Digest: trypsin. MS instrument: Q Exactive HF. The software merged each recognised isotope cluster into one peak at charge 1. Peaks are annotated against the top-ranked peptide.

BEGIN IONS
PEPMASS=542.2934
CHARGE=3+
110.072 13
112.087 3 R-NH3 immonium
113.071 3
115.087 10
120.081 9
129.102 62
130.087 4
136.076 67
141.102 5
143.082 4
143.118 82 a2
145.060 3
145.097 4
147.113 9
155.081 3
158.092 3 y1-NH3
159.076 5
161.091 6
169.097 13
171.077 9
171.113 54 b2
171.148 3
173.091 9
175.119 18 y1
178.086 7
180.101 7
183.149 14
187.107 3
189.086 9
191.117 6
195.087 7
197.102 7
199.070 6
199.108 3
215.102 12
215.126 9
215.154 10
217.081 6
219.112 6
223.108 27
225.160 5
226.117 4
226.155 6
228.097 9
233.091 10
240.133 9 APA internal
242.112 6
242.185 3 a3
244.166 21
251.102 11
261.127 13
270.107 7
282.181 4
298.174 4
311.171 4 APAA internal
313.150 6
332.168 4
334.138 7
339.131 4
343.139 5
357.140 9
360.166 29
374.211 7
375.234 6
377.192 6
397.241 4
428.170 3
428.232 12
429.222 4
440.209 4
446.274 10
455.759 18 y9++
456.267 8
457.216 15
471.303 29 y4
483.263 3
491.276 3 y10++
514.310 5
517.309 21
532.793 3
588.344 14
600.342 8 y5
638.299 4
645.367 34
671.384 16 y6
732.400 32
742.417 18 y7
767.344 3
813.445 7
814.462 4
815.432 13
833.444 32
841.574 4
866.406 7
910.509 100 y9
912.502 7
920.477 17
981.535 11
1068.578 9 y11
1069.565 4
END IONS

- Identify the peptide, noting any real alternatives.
  AVVDTASAPAAAEPAKR
Estimated probability: 0.99

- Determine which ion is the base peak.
  m/z 910.509 is y9: the last 9 residues (PAAAEPAKR), charge 1+.

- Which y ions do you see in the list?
  y1, y4, y5, y6, y7, y9, y10 and y11.